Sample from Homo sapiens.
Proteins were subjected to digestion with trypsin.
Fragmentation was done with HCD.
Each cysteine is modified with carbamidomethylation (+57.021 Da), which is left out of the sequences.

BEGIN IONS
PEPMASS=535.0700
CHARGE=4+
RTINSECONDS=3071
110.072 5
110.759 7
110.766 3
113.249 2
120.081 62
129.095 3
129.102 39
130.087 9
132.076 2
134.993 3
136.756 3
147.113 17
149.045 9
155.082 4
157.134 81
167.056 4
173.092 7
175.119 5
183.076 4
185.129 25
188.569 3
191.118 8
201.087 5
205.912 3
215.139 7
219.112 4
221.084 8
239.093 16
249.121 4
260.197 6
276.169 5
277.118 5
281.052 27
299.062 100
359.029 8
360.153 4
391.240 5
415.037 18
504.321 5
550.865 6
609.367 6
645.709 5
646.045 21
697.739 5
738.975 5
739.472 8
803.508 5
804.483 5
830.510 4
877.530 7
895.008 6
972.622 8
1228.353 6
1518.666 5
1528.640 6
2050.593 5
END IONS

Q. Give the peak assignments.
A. 147.113 (y1 +K), 260.197 (y2 +L), 391.240 (y3 +M), 504.321 (y4 +I), 972.622 (y9), 550.865 (y10^2 +K), 738.975 (y13^2 +TFK), 185.129 (b2 +AL), 129.102 (y1-H2O), 130.087 (y1-NH3), 157.134 (a2), 120.081 (F immonium), 739.472 (y13^2+i)

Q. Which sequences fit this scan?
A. ALEAFETFKKGLGLKIMLK
Est. probability: 0.90

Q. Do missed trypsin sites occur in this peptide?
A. The count is 3, after K9, K10 and K15.

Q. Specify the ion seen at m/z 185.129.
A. You are looking at b2 at m/z 185.129, which corresponds to the first 2 residues (AL), charge 1+.

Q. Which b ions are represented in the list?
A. b2.

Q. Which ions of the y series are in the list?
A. y1, y2, y3, y4, y9, y10 and y13.